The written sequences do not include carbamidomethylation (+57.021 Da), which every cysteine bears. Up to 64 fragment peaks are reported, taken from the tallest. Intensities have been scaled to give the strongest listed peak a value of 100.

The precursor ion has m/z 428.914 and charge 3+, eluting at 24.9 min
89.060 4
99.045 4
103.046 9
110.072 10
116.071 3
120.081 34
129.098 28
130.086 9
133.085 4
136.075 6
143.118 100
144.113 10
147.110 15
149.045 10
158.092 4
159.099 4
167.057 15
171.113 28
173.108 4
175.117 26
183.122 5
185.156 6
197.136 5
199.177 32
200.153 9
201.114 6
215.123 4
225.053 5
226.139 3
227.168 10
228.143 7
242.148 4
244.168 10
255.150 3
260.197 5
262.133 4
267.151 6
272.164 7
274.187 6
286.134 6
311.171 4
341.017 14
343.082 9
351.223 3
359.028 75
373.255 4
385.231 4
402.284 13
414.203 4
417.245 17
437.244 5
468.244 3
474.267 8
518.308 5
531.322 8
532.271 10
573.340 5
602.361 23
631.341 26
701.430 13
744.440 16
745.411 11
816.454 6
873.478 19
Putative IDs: {"GIAGLGDVAEVRK": "near certain, 99%"}
Modified residues: none
Theoretical neutral mass: 1283.7197 Da
Backbone bonds with an ion: 9 of 12
From protein: Glycogen phosphorylase, brain form (Pygb, Q8CI94)
Position in protein: 18-30
Organism: Mus musculus
Precursor neutral mass: 1283.720 Da
Residues whose order the peaks leave open: G1-I2, G4-L5, V11-R12
Marked peaks:
130.086: y1-NH3+
143.118: a2+
147.110: y1+
171.113: b2+
242.148: b3+
351.223: y6++
402.284: y3+
437.244: y8++
531.322: y4+
602.361: y5+
701.430: y6+
816.454: y7+
873.478: y8+

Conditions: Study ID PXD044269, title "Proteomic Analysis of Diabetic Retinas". The sample material stems from Mus musculus. Sample conditions: strain: C57BL/6J; material: retina; extract: global proteome (no glycan enrichment). For digestion, trypsin was used. Instrument = LTQ Orbitrap Velos.